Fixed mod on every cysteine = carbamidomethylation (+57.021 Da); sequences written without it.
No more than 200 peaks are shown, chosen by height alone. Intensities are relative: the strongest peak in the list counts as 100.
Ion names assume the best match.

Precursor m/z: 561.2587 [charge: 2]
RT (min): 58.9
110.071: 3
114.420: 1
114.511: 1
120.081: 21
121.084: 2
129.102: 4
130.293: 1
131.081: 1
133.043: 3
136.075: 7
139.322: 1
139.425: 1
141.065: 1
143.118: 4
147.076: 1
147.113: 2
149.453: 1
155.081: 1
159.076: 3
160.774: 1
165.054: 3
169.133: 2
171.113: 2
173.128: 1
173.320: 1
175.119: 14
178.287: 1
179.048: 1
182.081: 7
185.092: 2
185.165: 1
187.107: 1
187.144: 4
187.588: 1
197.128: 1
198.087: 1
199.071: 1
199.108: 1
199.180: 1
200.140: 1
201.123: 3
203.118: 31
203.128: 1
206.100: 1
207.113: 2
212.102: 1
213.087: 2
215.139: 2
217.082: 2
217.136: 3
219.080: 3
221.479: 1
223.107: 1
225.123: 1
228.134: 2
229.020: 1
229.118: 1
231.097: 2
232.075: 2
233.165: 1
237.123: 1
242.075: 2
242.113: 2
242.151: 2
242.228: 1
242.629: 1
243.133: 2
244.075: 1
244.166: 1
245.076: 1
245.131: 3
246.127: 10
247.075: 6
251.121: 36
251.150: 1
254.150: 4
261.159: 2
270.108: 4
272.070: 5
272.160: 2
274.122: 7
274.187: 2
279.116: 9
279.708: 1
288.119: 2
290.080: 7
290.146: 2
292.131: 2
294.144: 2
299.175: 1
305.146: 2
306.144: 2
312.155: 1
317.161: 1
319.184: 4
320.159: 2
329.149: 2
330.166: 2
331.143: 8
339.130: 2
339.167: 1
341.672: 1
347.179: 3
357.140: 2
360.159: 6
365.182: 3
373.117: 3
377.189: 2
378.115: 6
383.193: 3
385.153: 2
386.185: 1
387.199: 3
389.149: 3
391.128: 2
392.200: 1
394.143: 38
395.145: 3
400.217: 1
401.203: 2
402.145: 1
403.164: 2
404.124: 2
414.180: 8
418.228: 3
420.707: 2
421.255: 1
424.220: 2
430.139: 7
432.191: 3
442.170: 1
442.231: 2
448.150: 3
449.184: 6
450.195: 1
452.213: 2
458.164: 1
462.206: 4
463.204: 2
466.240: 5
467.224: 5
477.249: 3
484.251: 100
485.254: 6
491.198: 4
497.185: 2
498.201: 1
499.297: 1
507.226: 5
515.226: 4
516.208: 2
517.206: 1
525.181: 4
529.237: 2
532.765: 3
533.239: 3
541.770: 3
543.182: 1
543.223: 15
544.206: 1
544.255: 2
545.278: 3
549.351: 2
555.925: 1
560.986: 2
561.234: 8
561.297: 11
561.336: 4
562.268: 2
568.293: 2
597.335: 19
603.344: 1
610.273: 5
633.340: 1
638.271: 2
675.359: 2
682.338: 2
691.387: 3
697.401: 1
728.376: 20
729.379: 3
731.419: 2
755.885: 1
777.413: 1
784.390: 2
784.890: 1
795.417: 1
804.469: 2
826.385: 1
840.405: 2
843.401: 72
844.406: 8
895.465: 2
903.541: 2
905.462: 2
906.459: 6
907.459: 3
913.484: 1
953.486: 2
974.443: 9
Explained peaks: [(175.119, "y1"), (290.146, "y2"), (387.199, "y3"), (484.251, "y4"), (242.629, "y4^2"), (597.335, "y5"), (299.175, "y5^2"), (728.376, "y6"), (843.401, "y7"), (974.443, "y8"), (279.116, "b2"), (394.143, "b3"), (525.181, "b4"), (638.271, "b5"), (466.240, "y4-H2O"), (467.224, "y4-NH3"), (251.121, "a2"), (497.185, "a4"), (610.273, "a5"), (185.092, "PD-CO internal"), (213.087, "PD internal"), (217.136, "ML-CO internal"), (219.080, "MD-CO internal"), (245.131, "ML internal"), (247.075, "MD internal"), (360.159, "DML internal"), (378.115, "MDM internal"), (491.198, "MDML internal"), (120.081, "imm F"), (121.084, "imm F 13C"), (395.145, "b3 13C"), (485.254, "y4 13C"), (729.379, "y6 13C"), (844.406, "y7 13C")]
Possible sequences:
1. FMDMLPPDR 0.99
Chemical formula: C49H76N12O14S2; Calculated mass: 1120.5045 Da; Explained intensity: 50%; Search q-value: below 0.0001; From protein: Receptor-type tyrosine-protein phosphatase kappa (PTPRK, Q15262); Protein positions: 1206-1214

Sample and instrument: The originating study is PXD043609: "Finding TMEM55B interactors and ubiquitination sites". The biological material was derived from Homo sapiens. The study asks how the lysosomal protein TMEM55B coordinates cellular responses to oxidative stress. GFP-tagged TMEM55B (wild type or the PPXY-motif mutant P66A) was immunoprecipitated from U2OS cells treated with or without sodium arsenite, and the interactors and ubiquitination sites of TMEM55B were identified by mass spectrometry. Recorded for this sample: strain: U2OS; material: cells; genotype: overexpression of TMEM55B-GFP; extract: GFP immunoprecipitation, gel bands. Digest: trypsin. Instrument used: Orbitrap Fusion Lumos. Fragmentation used: HCD.